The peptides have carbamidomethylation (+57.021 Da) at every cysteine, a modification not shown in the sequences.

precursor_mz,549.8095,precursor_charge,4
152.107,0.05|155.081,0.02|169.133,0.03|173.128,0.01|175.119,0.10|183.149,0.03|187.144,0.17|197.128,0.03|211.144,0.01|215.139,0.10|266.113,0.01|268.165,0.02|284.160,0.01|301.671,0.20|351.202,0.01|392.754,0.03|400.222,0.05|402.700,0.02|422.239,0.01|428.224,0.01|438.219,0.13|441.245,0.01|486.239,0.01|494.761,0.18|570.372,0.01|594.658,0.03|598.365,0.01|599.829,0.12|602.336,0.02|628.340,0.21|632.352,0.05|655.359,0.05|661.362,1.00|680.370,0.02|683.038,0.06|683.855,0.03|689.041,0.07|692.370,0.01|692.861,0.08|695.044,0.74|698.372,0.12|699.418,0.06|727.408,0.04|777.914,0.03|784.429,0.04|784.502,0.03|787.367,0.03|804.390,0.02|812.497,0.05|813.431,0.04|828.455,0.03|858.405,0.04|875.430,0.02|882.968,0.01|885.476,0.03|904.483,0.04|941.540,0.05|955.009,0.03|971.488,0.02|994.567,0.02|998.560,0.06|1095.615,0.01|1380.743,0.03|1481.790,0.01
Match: LTSLRAGIEGPLLASDVGRDR - confident, 99%
Theoretical neutral mass: 2195.2022 Da
Precursor error: +3.0 ppm
Explained intensity: 83%
Source protein: Protein SON (SON, P18583)
Position in protein: 1745-1765
Observed mass: 2195.209 Da
Assignments:
mz,ion
155.081,int. GP
175.119,y1
183.149,int. PL-CO
187.144,a2
197.128,b2-H2O
211.144,int. PL
215.139,b2
268.165,int. GPL
284.160,b3-H2O
301.671,y5 2+
400.222,y11 3+
402.700,y7 2+
428.224,int. DVGR
438.219,y8 2+
486.239,y4-NH3
494.761,y9 2+
594.658,y17 3+
599.829,y11 2+
602.336,y5
628.340,y12 2+
632.352,y18 3+
661.362,y19 3+
683.855,y13-H2O 2+
692.861,y13 2+
695.044,y20 3+
699.418,b7
777.914,y15 2+
784.502,a8
787.367,y7-NH3
804.390,y7
812.497,b8
813.431,y16 2+
858.405,y8-NH3
875.430,y8
882.968,y17-NH3 2+
941.540,b9
971.488,y9-NH3
998.560,b10
1095.615,b11

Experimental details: The analysed material came from Homo sapiens. Digestion of the proteins employed trypsin. Tandem mass spectra were obtained by HCD.